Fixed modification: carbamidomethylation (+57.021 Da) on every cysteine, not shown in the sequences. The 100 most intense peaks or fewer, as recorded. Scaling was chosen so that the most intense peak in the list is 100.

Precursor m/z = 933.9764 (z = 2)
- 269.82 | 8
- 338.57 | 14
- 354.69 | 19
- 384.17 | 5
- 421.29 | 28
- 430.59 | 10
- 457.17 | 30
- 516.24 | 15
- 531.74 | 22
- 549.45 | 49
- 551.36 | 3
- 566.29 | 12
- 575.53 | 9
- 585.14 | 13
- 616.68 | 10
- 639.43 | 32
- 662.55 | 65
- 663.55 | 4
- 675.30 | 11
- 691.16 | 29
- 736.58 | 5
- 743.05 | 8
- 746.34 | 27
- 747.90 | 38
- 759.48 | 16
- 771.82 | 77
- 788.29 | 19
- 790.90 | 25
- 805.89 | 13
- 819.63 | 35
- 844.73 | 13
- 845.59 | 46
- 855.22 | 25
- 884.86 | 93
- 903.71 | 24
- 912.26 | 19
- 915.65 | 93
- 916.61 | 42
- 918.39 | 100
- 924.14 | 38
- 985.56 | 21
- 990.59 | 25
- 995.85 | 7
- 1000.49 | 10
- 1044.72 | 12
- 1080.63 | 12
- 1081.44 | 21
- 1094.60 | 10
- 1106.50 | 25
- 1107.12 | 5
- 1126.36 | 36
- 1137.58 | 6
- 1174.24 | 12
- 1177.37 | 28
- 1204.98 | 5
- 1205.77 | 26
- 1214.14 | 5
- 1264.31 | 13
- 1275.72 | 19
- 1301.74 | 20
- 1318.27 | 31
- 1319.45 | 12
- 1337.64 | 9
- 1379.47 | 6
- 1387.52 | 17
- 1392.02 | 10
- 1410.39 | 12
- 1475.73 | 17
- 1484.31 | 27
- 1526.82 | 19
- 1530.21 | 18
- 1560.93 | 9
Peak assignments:
y3: 421.29
y4: 549.45
y5: 662.55
y5 13C: 663.55
b5-18: 675.30
y12(2+): 743.05
y8: 990.59
b9: 1106.50
b10: 1205.77
b11-17: 1301.74
y11: 1337.64
b13: 1560.93
Peptide candidates:
  (ac)-LNLFYLANDVIQNCK: 75%
Measured neutral mass: 1865.938 Da

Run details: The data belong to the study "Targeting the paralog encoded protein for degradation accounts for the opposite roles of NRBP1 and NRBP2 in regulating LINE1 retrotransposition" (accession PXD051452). Derived from Homo sapiens. Conditions of this sample: strain: MCF-7; material: cells; extract: immunoprecipitate, in-gel trypsin digest. The proteins underwent trypsin digestion. Fragment tolerance: 0.5 m/z.